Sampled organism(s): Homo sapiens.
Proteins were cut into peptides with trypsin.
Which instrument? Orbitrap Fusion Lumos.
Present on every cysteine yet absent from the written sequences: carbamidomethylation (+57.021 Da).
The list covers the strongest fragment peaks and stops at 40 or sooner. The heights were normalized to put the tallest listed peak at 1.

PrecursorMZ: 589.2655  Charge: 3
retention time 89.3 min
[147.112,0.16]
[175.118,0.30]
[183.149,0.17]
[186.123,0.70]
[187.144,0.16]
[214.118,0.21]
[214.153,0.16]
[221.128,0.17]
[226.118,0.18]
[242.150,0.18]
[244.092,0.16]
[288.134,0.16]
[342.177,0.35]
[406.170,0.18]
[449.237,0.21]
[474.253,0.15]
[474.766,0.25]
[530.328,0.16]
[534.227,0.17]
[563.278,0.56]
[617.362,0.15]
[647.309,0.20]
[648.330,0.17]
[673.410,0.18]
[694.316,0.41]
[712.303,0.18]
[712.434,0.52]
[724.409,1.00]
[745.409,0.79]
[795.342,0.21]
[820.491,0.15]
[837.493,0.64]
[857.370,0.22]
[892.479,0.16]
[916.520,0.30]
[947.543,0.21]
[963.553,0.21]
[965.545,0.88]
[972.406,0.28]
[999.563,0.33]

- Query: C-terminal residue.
  Lysine, written K.

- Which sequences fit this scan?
  NYQQLFDYMNSQSK, probability 99%

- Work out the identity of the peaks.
  147.112 [y1], 406.170 [b3], 449.237 [y4], 534.227 [b4], 563.278 [y5], 647.309 [b5], 694.316 [y6], 857.370 [y7], 972.406 [y8]

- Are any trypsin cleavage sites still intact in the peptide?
  Missed sites: 0.

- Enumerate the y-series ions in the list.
  y1, y4, y5, y6, y7 and y8.